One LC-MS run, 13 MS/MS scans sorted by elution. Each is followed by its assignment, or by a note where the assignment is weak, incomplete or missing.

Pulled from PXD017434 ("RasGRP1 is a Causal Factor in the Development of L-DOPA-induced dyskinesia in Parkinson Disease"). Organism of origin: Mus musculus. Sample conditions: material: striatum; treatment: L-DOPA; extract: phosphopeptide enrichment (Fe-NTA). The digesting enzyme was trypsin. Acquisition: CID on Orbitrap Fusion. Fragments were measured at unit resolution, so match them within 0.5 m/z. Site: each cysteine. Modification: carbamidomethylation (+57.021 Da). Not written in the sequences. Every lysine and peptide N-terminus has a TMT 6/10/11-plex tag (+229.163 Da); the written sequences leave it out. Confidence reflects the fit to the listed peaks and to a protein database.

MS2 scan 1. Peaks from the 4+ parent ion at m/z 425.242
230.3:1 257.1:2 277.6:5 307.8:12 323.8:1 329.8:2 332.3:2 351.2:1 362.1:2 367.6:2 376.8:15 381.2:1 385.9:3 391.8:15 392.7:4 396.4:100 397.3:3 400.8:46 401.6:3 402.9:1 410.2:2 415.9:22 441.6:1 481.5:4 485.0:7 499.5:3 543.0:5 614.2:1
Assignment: unidentified

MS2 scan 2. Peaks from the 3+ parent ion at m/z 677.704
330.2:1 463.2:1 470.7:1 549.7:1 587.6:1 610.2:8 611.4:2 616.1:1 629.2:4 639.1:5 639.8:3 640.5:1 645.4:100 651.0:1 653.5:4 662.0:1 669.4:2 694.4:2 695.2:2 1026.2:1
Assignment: GYIMGINLGEGSYAK - high, 90%
Intensity explained: 11%; Bonds covered: 3 of 14; Residues whose order the peaks leave open: G1-M4, G5-E10, G11-S12, Y13-K15
Peak annotations: 610.2 (y3) | 611.4 (y3 13C) | 639.8 (b10++) | 669.4 (y11++)

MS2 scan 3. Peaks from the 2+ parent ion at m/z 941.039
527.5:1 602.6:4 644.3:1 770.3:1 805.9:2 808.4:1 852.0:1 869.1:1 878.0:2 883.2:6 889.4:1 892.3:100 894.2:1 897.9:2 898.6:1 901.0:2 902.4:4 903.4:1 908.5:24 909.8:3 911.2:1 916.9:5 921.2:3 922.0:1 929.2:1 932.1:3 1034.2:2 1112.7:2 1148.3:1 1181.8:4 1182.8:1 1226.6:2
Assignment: no reliable match

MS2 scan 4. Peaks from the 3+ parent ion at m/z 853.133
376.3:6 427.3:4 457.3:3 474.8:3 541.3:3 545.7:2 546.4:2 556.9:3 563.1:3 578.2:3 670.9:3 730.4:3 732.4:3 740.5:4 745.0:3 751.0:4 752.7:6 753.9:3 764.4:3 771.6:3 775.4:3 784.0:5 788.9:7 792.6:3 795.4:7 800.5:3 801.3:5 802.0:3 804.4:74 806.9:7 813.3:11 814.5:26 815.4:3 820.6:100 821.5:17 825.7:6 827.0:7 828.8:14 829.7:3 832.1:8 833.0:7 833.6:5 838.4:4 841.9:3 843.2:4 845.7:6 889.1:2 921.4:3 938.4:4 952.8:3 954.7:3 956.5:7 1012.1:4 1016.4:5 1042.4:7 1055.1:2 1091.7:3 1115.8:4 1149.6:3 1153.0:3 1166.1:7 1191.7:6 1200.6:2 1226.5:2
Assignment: unidentified

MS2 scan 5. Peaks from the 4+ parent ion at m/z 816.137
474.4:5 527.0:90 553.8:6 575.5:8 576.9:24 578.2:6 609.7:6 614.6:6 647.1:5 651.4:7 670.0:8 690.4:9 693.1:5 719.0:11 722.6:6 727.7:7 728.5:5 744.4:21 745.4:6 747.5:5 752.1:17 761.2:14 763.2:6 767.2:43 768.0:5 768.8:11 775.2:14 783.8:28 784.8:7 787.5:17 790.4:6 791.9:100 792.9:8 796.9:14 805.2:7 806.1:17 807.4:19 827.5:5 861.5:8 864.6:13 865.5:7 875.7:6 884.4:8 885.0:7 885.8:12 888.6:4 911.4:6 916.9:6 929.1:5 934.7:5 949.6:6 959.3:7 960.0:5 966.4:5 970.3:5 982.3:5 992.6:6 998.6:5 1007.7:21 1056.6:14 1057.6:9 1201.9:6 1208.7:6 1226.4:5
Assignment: unknown

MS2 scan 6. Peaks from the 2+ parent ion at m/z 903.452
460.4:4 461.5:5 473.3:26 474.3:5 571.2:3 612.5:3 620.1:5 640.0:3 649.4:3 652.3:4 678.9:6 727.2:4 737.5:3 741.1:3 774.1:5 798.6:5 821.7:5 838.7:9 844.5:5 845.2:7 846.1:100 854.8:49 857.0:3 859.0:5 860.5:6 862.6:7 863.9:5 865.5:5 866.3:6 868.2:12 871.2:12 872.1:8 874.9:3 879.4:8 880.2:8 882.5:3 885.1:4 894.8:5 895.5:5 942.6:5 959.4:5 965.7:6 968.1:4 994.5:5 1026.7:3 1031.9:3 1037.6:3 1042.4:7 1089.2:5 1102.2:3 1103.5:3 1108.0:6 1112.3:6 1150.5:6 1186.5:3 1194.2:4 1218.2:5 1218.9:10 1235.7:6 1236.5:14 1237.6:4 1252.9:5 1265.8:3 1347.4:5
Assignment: DDYLETLSS[Phospho]PK - moderate, 80%; DDYLETLS[Phospho]SPK - very low, 10%
Peak annotations under the best match: 460.4 (b2) | 473.3 (y2) | 474.3 (y2 13C) | 854.8 (precursor-H3PO4++) | 865.5 (b5) | 1235.7 (b9-H3PO4)

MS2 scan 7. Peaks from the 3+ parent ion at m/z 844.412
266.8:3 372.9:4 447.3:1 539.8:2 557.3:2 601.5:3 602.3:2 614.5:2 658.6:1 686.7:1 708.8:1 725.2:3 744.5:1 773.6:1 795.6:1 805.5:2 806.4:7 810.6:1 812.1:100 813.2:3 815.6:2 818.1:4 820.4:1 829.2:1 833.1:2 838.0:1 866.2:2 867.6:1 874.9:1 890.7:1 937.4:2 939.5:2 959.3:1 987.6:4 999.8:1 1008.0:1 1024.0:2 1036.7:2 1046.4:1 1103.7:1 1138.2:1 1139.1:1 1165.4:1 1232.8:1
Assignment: not identified

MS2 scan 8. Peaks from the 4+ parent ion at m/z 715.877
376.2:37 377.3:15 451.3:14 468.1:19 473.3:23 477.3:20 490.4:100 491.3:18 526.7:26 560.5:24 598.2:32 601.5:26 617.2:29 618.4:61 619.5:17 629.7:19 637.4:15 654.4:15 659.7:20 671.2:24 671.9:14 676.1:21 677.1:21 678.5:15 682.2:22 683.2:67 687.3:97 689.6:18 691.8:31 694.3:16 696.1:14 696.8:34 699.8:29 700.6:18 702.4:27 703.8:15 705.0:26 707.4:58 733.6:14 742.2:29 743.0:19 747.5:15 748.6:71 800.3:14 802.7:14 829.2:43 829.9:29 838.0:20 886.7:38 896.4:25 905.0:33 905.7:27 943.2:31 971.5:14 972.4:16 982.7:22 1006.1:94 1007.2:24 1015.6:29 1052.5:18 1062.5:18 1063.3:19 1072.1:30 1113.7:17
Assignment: GLSLDS[Phospho]AVPEDHQLLGSLTQNK - low, 45%; GLS[Phospho]LDSAVPEDHQLLGSLTQNK - low, 45%
Peak annotations under the best match: 376.2 (y1) | 473.3 (y2-NH3) | 490.4 (y2) | 491.3 (y2 13C) | 618.4 (y3) | 619.5 (y3 13C) | 691.8 (precursor-H3PO4++++) | 702.4 (y4-NH3) | 829.9 (b13++) | 886.7 (b14++) | 905.0 (y14++) | 943.2 (b15++) | 971.5 (b16++) | 1006.1 (b17-H2O++) | 1052.5 (b8)

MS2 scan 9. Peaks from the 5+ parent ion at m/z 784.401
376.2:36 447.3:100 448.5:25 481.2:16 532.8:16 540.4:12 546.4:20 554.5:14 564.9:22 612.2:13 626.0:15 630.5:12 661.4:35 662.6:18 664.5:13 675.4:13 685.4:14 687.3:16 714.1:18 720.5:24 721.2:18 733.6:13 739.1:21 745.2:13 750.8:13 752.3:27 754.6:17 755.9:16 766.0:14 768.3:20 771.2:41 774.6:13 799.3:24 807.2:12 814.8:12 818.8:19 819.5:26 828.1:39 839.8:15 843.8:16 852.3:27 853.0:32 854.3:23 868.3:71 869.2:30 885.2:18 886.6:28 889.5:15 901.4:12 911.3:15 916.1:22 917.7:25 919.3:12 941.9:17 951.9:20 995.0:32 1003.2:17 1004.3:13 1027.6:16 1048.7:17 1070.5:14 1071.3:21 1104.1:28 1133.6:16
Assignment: unknown

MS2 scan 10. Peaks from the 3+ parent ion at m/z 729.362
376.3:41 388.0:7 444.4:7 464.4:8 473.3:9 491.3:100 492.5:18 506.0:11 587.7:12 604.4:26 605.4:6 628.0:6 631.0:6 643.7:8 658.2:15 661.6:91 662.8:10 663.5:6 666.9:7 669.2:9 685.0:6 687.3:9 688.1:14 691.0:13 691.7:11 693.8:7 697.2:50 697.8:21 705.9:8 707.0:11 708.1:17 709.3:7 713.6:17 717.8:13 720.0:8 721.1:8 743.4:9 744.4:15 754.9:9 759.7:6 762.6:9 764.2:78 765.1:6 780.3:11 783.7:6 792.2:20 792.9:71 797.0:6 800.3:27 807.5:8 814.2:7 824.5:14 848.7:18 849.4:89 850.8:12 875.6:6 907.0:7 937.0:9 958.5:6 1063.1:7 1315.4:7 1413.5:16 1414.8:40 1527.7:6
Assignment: QTSMHLGS[Phospho]LCTGDIK - low, 55%; QTSMHLGSLCT[Phospho]GDIK - very low, 25%
Peak annotations under the best match: 376.3 (y1) | 464.4 (b6++) | 604.4 (y3) | 605.4 (y3 13C) | 661.6 (y4) | 687.3 (y10++) | 697.2 (precursor-H3PO4+++) | 744.4 (y5-H2O) | 762.6 (y5) | 792.2 (b12++) | 800.3 (b13-H3PO4++) | 849.4 (b13++)

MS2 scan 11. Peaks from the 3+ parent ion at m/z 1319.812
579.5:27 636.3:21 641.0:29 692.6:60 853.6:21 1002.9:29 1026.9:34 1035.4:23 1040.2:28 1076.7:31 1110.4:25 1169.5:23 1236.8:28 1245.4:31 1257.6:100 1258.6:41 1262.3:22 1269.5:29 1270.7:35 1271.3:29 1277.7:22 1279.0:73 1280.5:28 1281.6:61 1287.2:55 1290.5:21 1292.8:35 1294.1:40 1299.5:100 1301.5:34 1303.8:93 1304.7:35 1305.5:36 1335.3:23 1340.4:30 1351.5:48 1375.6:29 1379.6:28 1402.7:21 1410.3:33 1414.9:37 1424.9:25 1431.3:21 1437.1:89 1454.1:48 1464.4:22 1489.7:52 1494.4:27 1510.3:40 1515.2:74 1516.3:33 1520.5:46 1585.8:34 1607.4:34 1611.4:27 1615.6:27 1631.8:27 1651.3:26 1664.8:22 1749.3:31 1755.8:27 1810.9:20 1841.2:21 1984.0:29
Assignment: unknown

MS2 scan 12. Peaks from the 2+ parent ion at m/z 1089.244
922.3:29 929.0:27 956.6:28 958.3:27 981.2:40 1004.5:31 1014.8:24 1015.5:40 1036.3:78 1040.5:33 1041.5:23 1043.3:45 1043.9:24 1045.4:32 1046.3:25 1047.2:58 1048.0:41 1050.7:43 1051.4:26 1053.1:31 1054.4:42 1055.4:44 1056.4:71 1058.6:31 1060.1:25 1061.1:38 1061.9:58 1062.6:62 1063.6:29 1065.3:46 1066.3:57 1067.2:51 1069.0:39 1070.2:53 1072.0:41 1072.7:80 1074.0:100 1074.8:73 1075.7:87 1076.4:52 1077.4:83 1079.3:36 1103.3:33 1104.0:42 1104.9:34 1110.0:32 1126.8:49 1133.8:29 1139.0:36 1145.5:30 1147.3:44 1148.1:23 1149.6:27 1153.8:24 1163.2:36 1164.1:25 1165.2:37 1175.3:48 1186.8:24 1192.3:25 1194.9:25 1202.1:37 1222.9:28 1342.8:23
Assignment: no peptide assigned

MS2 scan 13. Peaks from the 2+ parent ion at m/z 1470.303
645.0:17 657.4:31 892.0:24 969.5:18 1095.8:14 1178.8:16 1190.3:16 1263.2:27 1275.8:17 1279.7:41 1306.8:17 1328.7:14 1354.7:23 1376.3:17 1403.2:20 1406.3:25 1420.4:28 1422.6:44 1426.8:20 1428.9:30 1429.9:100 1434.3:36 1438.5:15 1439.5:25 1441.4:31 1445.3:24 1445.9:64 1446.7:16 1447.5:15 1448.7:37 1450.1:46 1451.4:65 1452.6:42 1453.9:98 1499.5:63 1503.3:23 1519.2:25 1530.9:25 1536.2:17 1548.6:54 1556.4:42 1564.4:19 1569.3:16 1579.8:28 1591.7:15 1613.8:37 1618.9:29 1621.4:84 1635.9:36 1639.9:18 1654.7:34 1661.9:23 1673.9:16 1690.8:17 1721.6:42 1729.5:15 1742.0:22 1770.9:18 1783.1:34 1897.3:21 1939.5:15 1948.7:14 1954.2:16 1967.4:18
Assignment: no reliable match